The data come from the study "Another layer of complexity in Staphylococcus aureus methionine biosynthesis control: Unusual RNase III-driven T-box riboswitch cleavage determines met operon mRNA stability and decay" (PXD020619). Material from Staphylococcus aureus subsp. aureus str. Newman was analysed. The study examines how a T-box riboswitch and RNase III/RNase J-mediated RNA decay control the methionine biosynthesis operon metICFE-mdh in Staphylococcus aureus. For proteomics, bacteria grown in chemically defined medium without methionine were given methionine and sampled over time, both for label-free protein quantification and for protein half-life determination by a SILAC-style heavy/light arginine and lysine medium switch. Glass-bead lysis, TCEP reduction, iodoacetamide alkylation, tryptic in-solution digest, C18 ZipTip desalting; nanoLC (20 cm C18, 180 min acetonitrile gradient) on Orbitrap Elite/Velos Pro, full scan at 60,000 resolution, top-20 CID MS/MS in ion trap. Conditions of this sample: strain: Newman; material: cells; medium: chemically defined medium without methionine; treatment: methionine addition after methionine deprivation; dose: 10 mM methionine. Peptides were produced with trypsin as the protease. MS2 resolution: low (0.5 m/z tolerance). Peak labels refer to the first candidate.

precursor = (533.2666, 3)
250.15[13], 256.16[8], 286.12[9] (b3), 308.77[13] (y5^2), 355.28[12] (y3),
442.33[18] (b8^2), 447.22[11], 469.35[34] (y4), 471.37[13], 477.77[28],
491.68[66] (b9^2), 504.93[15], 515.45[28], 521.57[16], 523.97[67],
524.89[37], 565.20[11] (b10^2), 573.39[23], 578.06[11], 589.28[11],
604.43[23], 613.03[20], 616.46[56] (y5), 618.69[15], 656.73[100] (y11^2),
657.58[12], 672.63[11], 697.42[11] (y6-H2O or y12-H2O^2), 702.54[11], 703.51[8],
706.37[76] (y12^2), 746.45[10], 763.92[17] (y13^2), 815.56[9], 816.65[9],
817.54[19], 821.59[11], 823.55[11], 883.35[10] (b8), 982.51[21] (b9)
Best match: ADVSNR(+10.01)DDVFNAVR(+10.01)
Estimated confidence: 99%
Other contenders: none
Molecular formula: C53[13C]12H104N14[15N]8O24
Calculated mass: 1596.7759 Da
Explained intensity: 50%
Bonds covered: 7 of 13
Taxon: Staphylococcus aureus
Neutral mass: 1596.778 Da
Residues the ladder does not order: S4-D8, A12-R14